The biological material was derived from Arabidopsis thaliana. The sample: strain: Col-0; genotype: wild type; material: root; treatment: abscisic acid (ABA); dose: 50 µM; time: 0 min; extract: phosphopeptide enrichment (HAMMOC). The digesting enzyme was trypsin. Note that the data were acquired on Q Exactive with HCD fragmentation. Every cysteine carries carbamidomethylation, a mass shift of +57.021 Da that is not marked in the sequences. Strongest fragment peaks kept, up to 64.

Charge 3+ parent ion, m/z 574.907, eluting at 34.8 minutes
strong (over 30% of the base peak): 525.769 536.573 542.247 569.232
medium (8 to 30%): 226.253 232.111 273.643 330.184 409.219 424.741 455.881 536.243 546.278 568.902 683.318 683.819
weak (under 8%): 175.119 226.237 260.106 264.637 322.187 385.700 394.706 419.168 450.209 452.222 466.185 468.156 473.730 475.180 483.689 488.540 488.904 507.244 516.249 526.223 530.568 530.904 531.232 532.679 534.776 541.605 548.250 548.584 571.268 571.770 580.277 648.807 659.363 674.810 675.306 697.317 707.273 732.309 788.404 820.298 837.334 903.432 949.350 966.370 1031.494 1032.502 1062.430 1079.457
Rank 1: CVS(ph)HQQDELHSFR
Estimated confidence: 99%
PTMs: phosphorylation on S3
Share of listed intensity explained: 62%
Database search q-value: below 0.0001
Neutral mass: 1721.699 Da
Stretches of unproven order: C1-V2
Annotation:
| m/z | ion |
|---|---|
| 175.119 | y1 |
| 232.111 | a2 |
| 260.106 | b2 |
| 264.637 | y4-H2O²⁺ |
| 273.643 | y4²⁺ |
| 322.187 | y2 |
| 330.184 | y5²⁺ |
| 385.700 | y6-H2O²⁺ |
| 394.706 | y6²⁺ |
| 409.219 | y3 |
| 419.168 | b7-H3PO4²⁺ |
| 452.222 | y7²⁺ |
| 466.185 | b4-H3PO4 |
| 468.156 | b7²⁺ |
| 483.689 | b8-H3PO4²⁺ |
| 488.540 | y11³⁺ |
| 507.244 | y8-H2O²⁺ |
| 516.249 | y8²⁺ |
| 532.679 | b8²⁺ |
| 542.247 | precursor-H3PO4³⁺ |
| 546.278 | y4 |
| 568.902 | precursor-H2O³⁺ |
| 569.232 | precursor-NH3³⁺ |
| 571.268 | y9-H2O²⁺ |
| 571.770 | y9-NH3²⁺ |
| 580.277 | y9²⁺ |
| 648.807 | y10²⁺ |
| 659.363 | y5 |
| 683.318 | y11-H3PO4²⁺ |
| 683.819 | y11-H3PO4²⁺ iso1 |
| 732.309 | y11²⁺ |
| 788.404 | y6 |
| 837.334 | b7-H3PO4 |
| 903.432 | y7 |
| 966.370 | b8-H3PO4 |
| 1031.494 | y8 |
| 1032.502 | y8 iso1 |
| 1079.457 | b9-H3PO4 |